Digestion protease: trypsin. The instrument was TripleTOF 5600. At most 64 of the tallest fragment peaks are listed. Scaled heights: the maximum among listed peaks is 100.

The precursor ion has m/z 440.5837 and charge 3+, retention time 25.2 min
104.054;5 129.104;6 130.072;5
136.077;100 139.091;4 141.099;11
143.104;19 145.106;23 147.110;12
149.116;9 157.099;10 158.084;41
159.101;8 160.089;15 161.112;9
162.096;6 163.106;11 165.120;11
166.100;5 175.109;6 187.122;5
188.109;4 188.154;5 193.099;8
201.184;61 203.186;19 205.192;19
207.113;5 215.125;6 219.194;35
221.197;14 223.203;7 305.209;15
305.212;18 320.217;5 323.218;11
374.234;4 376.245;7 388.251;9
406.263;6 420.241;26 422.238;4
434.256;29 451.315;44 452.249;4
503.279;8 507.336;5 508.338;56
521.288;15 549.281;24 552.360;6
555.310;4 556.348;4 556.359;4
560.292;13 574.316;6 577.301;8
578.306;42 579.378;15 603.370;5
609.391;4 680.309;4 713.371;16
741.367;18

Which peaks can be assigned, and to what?
451.315 -> y1 +K(+304.21), 508.338 -> y2 +G, 579.378 -> y3 +A, 434.256 -> b1 +(+304.21)-E, 521.288 -> b2 +S, 578.306 -> b3 +G, 741.367 -> b4 +Y, 503.279 -> b2-H2O, 560.292 -> b3-H2O, 406.263 -> a1, 713.371 -> a4, 136.077 -> immonium Y, 305.212 -> intact tag

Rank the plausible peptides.
#1 (+304.21)-ESGYAGK(+304.21) (confident)

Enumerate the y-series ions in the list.
y1, y2 and y3.

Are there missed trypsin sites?
Count: 0.

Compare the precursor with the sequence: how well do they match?
Theoretical m/z = 440.5854, thus error = -3.8 ppm.